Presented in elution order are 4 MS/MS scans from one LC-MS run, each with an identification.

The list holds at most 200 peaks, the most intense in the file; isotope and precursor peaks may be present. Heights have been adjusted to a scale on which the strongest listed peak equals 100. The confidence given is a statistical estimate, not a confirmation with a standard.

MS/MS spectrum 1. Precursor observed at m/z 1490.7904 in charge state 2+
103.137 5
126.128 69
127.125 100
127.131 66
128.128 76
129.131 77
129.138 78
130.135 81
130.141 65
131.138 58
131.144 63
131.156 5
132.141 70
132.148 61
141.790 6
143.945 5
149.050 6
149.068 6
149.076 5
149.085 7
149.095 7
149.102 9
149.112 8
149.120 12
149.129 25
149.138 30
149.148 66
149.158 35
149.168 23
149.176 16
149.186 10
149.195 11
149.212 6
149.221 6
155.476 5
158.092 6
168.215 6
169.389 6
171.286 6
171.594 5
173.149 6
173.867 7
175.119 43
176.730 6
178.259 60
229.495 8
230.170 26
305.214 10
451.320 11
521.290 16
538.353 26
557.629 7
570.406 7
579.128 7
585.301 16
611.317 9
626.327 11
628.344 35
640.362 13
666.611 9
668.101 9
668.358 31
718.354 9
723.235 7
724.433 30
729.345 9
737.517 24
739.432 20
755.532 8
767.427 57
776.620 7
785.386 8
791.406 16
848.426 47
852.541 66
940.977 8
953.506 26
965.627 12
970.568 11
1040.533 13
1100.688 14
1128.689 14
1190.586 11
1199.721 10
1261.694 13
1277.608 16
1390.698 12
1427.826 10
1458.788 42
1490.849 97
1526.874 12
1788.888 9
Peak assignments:
126.128 reporter ion
127.125 reporter ion
127.131 reporter ion
128.128 reporter ion
129.131 reporter ion
129.138 reporter ion
130.135 reporter ion
130.141 reporter ion
131.138 reporter ion
131.144 reporter ion
132.141 reporter ion
132.148 reporter ion
158.092 y1-NH3
175.119 y1
305.214 tag ion
611.317 y6-NH3
628.344 y6
737.517 b1
791.406 y7
852.541 b2
965.627 b3
1128.689 b4
1190.586 y12-CH4SO
1199.721 b5
1277.608 y13-CH4SO
1390.698 y14-CH4SO
1427.826 b7
1458.788 p-CH4SO(2+)
1526.874 b8
1788.888 y18-CH4SO
Candidate peptides: {"[TMTpro]-K[TMTpro]DLYANNVLSGGTTM[Oxidation]YPGIADR": "90%"}

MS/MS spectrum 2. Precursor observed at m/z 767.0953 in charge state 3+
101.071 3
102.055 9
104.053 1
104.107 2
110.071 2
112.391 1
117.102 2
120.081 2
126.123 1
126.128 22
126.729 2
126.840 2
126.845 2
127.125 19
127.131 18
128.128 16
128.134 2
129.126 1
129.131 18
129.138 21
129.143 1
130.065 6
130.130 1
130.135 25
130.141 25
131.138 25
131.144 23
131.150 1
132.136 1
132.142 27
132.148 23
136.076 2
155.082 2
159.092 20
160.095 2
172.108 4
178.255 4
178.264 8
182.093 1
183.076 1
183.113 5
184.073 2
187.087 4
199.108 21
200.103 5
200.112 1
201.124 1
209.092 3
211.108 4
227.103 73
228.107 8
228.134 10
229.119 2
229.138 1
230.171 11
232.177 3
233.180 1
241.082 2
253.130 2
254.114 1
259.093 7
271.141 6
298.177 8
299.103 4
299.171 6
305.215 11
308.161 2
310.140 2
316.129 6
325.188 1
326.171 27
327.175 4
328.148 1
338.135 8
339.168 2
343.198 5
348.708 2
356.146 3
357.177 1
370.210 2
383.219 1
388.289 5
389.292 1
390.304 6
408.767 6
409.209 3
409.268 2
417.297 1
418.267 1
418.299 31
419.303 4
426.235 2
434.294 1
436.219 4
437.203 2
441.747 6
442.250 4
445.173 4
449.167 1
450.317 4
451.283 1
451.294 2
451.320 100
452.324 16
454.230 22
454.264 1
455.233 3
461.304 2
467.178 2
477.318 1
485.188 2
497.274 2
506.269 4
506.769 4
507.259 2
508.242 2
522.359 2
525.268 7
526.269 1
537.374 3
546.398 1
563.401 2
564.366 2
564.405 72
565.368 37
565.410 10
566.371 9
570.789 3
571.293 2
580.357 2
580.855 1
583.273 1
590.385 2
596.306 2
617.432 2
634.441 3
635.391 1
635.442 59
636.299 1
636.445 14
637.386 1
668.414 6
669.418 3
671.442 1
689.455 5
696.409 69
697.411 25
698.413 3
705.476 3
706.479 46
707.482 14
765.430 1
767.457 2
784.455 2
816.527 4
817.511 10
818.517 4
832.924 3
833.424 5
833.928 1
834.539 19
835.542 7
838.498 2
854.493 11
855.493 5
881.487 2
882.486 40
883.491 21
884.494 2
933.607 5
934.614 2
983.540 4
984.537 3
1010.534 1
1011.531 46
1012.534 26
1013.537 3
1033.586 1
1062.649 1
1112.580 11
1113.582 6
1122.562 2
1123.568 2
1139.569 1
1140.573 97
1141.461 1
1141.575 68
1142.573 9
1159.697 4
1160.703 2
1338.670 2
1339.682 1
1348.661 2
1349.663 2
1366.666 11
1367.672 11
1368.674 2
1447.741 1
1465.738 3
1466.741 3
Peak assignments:
101.071 imm(Q)
102.055 imm(E)
104.053 imm(M)
120.081 imm(F)
126.123 reporter ion
126.128 reporter ion
127.125 reporter ion
127.131 reporter ion
128.128 reporter ion
128.134 reporter ion
129.126 reporter ion
129.131 reporter ion
129.138 reporter ion
129.143 reporter ion
130.130 reporter ion
130.135 reporter ion
130.141 reporter ion
131.138 reporter ion
131.144 reporter ion
131.150 reporter ion
132.136 reporter ion
132.142 reporter ion
132.148 reporter ion
159.092 imm(W)
160.095 imm(W)+i
172.108 internal QA-CO
199.108 internal EP-CO
200.103 internal QA
200.112 internal EP-CO+i
201.124 internal EV-CO
209.092 internal EP-H2O
211.108 internal EV-H2O
227.103 internal EP
228.107 internal EP+i
228.134 internal VQ
229.119 internal EV
229.138 internal VQ+i
241.082 internal EE-H2O
259.093 internal EE
271.141 internal QAA
299.171 internal VQA
305.215 tag ion
308.161 internal PEV-H2O
316.129 internal WE
326.171 internal PEV
327.175 internal PEV+i
338.135 internal EEP-H2O
339.168 internal EVQ-H2O
356.146 internal EEP
357.177 internal EVQ
370.210 internal VQAA
390.304 a1
418.299 b1
419.303 b1+i
434.294 y1-NH3
445.173 internal WEE
451.320 y1
452.324 y1+i
454.230 internal PEVQ
455.233 internal PEVQ+i
485.188 internal EEPE
525.268 internal PEVQA
526.269 internal PEVQA+i
537.374 a2
546.398 y2-H2O
564.405 y2
565.368 b2
565.410 y2+i
566.371 b2+i
580.357 y8(2+)
580.855 y8(2+)+i
596.306 internal PEVQAA
617.432 y3-H2O
635.442 y3
636.445 y3+i
668.414 a3
669.418 a3+i
689.455 y4-NH3
696.409 b3
697.411 b3+i
698.413 b3+2i
706.479 y4
707.482 y4+i
817.511 y5-NH3
818.517 y5-NH3+i
834.539 y5
835.542 y5+i
854.493 a4
855.493 a4+i
882.486 b4
883.491 b4+i
884.494 b4+2i
933.607 y6
934.614 y6+i
983.540 a5
984.537 a5+i
1011.531 b5
1012.534 b5+i
1013.537 b5+2i
1062.649 y7
1112.580 a6
1113.582 a6+i
1122.562 b6-H2O
1123.568 b6-H2O+i
1140.573 b6
1141.575 b6+i
1142.573 b6+2i
1159.697 y8
1160.703 y8+i
1338.670 a8
1339.682 a8+i
1348.661 b8-H2O
1349.663 b8-H2O+i
1366.666 b8
1367.672 b8+i
1368.674 b8+2i
1465.738 b9
1466.741 b9+i
Candidate peptides: {"[TMTpro]-LFMWEEPEVQAALK[TMTpro]": "99%"}

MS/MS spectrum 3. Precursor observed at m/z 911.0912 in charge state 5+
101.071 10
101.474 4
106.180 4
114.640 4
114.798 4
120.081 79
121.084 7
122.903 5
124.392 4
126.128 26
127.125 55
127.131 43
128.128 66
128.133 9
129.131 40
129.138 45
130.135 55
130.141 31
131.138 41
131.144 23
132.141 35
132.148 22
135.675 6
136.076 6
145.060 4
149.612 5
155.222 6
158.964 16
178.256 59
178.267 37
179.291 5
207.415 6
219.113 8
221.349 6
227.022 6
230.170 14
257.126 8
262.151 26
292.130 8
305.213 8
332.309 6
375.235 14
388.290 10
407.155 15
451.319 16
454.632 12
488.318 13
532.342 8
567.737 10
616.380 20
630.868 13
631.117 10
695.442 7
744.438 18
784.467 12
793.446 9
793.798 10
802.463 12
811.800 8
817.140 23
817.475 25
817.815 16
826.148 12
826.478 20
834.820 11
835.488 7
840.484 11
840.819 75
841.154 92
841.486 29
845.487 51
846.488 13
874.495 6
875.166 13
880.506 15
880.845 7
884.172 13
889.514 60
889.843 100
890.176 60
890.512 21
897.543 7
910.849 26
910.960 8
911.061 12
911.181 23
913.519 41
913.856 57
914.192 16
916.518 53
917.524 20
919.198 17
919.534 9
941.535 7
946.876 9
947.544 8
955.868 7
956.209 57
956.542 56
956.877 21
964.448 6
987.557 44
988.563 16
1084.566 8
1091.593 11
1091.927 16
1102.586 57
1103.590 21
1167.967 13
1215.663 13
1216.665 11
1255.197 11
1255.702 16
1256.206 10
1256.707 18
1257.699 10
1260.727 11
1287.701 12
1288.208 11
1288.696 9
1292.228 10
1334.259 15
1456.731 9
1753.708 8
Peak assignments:
101.071 imm(Q)
120.081 imm(F)
121.084 imm(F)+i
126.128 reporter ion
127.125 reporter ion
127.131 reporter ion
128.128 reporter ion
128.133 reporter ion
129.131 reporter ion
129.138 reporter ion
130.135 reporter ion
130.141 reporter ion
131.138 reporter ion
131.144 reporter ion
132.141 reporter ion
132.148 reporter ion
136.076 imm(Y)
262.151 y2
292.130 internal FGS
305.213 tag ion
375.235 y3
407.155 internal FGSD
488.318 y4
532.342 b2
616.380 y5
744.438 y6
845.487 y7
846.488 y7+i
916.518 y8
917.524 y8+i
987.557 y9
988.563 y9+i
1084.566 y10-H2O
1102.586 y10
1103.590 y10+i
1215.663 y11
1216.665 y11+i
1456.731 y14-H2O
Candidate peptides: {"[TMTpro]-QVAGTM[Oxidation]K[TMTpro]LELAQYREVAAFAQFGSDLDAATQQLLSR": "90%"}

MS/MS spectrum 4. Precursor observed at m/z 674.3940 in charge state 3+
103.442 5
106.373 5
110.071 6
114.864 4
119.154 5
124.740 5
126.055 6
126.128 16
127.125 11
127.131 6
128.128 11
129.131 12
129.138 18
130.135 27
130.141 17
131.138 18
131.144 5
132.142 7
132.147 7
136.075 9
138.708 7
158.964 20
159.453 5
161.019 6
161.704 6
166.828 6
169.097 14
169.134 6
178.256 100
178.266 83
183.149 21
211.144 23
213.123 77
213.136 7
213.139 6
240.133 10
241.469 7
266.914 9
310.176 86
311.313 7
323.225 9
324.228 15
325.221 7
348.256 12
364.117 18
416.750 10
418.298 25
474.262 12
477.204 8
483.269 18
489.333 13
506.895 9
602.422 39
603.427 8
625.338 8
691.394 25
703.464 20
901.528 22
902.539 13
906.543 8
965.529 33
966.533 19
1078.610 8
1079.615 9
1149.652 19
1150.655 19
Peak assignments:
126.128 reporter ion
127.125 reporter ion
127.131 reporter ion
128.128 reporter ion
129.131 reporter ion
129.138 reporter ion
130.135 reporter ion
130.141 reporter ion
131.138 reporter ion
131.144 reporter ion
132.142 reporter ion
132.147 reporter ion
213.123 y2
240.133 internal PAA
310.176 y3
324.228 internal PLL
364.117 internal TM[Oxidation]D
418.298 b1
477.204 internal LTM[Oxidation]D
489.333 b2
602.422 b3
603.427 b3+i
703.464 b4
901.528 b6-CH4SO
902.539 b6-CH4SO+i
965.529 b6
966.533 b6+i
1078.610 b7
1079.615 b7+i
1149.652 b8
1150.655 b8+i
Candidate peptides: {"[TMTpro]-IALTM[Oxidation]DLAPLLPAAPPP": "99%"}

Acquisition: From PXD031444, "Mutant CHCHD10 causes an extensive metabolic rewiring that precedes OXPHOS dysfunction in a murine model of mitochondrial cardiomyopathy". Sample: Mus musculus. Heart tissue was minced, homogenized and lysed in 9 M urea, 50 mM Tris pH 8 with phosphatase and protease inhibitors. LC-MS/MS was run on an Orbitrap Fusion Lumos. Digestion was done with trypsin. Fragmentation was carried out by HCD, with Orbitrap Fusion Lumos as the instrument.